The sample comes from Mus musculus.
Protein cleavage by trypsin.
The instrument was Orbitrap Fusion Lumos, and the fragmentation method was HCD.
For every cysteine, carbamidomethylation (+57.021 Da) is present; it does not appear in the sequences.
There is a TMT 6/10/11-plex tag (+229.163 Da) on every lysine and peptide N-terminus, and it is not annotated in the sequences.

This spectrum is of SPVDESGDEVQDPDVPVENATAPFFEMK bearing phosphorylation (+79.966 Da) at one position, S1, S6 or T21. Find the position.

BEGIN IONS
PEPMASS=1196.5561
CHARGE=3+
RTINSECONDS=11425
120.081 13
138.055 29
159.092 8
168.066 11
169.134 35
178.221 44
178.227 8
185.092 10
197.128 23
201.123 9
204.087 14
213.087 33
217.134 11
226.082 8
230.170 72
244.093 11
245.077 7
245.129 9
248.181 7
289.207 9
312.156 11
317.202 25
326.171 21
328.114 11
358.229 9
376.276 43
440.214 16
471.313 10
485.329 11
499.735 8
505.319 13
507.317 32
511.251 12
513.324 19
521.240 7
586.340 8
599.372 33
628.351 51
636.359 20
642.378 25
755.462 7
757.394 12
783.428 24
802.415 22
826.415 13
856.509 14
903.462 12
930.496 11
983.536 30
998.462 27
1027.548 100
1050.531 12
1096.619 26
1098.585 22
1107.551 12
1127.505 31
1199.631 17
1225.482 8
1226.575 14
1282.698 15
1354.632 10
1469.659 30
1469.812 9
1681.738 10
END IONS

Take b1 at 317.202, b3 at 513.324 and b4 at 628.351: this evidence fits S6 and not S1. For y8 at 1199.631 and b9 at 1225.482, S6 gives a match and placement on T21 gives none. The location is S6: SPVDES[Phospho]GDEVQDPDVPVENATAPFFEMK.

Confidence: 0.99
Peak assignments: 1027.55 = y6; 230.17 = cleaved tag; 628.35 = b4; 376.28 = y1; 169.13 = internal PV-CO; 213.09 = internal DP; 507.32 = y2; 1127.51 = b9-H3PO4; 1469.66 = b12-H3PO4; 998.46 = b8-H3PO4; 317.20 = b1; 783.43 = y4; 197.13 = internal PV; 1098.59 = y7; 326.17 = internal PVE; 636.36 = y3; 513.32 = b3; 1199.63 = y8; 440.21 = internal VQDP; 1226.58 = b10-H3PO4; 120.08 = immonium F; 826.42 = b6-H3PO4; 757.39 = b5; 511.25 = internal PVENA; 485.33 = a3; 312.16 = internal PVD; 328.11 = internal DPD; 217.13 = internal PF-CO; 930.50 = y5; 244.09 = internal QD; 1681.74 = b14-H3PO4; 1354.63 = b11-H3PO4; 185.09 = internal DP-CO; 289.21 = a1; 245.13 = internal PF; 1225.48 = b9; 245.08 = internal DE; 521.24 = internal PFFE
Probable second peptide in the scan: INETDTFGPGDDDEIQFDDIGDDDEDIDDI/3 at m/z 1196.51, with 586.34 = b3; 802.42 = b5; 903.46 = b6; 1050.53 = b7; 1107.55 = b8